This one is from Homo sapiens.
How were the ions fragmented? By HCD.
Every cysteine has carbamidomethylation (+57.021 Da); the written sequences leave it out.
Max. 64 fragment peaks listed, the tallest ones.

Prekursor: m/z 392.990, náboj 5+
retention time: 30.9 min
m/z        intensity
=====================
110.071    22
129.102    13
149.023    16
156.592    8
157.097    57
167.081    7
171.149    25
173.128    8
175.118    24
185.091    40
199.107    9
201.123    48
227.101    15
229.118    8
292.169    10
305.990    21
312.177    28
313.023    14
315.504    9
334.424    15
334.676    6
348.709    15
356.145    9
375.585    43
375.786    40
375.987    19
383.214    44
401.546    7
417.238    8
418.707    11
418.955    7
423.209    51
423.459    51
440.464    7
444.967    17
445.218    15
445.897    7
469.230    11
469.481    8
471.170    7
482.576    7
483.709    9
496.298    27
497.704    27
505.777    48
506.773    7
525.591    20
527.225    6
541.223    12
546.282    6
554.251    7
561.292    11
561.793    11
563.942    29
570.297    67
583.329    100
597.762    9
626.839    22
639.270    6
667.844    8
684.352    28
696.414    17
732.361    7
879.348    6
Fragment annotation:
175.118  y1 +R
312.177  y2 +H
156.592  y2++
383.214  y3 +A
496.298  y4 +L
583.329  y5 +S
292.169  y5++
696.414  y6 +I
348.709  y6++
417.238  y7++ +H
546.282  y9++ +EE
667.844  y11++ +DK
732.361  y12++ +E
563.942  y14+++ +PE
375.585  y16^5 +PS
185.091  b2 +SP
167.081  b2-H2O
157.097  a2
356.145  int(PEE)
471.170  int(PEED)
110.071  imm H
375.786  y16^5 iso1
375.987  y16^5 iso2
Match: SPSPEEDKEEHISLAHR
Confidence in the match: probable, 90%
Next best: none
Mods: none
Explained intensity: 45%
Bond coverage: 13 of 16
Protein: SH3 domain-containing kinase-binding protein 1 (SH3KBP1, Q96B97)
Protein positions: 509-525
Protein's organism: Homo sapiens
Measured neutral mass: 1959.914 Da
Residues the ladder does not order: P4-E5, D7-K8